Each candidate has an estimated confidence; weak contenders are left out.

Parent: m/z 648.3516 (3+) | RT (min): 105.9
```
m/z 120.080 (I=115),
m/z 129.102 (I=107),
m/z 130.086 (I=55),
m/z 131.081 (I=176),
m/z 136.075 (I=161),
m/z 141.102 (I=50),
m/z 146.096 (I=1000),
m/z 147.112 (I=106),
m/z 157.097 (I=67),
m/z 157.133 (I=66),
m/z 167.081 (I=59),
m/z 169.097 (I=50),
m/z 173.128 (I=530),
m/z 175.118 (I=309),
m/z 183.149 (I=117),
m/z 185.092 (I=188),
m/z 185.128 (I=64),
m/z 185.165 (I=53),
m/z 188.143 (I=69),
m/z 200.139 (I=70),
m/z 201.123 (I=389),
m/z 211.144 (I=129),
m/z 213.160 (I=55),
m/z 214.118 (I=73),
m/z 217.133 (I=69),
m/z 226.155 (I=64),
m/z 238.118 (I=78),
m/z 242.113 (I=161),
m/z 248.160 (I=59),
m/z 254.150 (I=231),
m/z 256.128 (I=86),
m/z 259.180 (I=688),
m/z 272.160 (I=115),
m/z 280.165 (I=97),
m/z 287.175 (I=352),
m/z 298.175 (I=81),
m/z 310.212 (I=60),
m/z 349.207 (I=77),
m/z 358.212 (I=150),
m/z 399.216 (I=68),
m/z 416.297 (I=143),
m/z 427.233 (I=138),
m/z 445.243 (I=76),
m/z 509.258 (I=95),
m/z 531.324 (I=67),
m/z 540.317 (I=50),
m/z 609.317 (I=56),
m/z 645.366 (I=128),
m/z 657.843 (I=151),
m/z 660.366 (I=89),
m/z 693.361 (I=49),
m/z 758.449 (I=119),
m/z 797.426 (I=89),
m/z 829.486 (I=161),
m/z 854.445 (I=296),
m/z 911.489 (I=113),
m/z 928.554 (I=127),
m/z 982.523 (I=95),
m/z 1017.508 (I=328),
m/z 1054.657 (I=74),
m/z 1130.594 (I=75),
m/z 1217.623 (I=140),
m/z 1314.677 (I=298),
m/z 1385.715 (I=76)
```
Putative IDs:
- [Delta:H(2)C(2)]-IFASIAPSIYGHEDIKR 85%
PTMs: an acetaldehyde adduct on the N-terminus | Calculated mass: 1942.0312 Da | Bonds covered: 14 of 16 | From protein: DNA replication licensing factor MCM2 (MCM2, P49736) | Residues: 477-493 | Protein's organism: Homo sapiens | Precursor neutral mass: 1942.033 Da
Peak identities: y1 +R = 175.12; y3 +IK = 416.30; y4 +D = 531.32; y5 +E = 660.37; y6 +H = 797.43; y6 2+ = 399.22; y7 +G = 854.45; y8 +Y = 1017.51; y8 2+ = 509.26; y9 +I = 1130.59; y10 +S = 1217.62; y10 2+ = 609.32; y11 +P = 1314.68; y11 2+ = 657.84; y12 +A = 1385.72; y12 2+ = 693.36; b2 +[Delta:H(2)C(2)]-IF = 287.18; b3 +A = 358.21; b4 +S = 445.24; y3-NH3 2+ = 200.14; b4-H2O = 427.23; b5-H2O = 540.32; a2 = 259.18; internal AP-CO = 141.10; internal PS-CO = 157.10; internal IA-CO = 157.13; internal PS-H2O = 167.08; internal AP = 169.10; internal SI-CO = 173.13; internal PS = 185.09; internal IA = 185.13; internal SI = 201.12; internal APS-H2O = 238.12; internal ASI-H2O = 254.15; internal APS = 256.13; internal ASI = 272.16; internal PSI-H2O = 280.17; internal PSI = 298.18; immonium F = 120.08; immonium Y = 136.08

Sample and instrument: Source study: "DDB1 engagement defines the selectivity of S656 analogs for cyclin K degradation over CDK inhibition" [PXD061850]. This sample is of Homo sapiens origin. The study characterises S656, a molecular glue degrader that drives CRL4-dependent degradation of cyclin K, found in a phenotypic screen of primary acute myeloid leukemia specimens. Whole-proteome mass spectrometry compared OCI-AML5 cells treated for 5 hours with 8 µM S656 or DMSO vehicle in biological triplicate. Sample conditions: strain: OCI-AML5; material: cells. Protein cleavage by trypsin. Fragmentation was carried out by HCD, with Q Exactive HF as the instrument.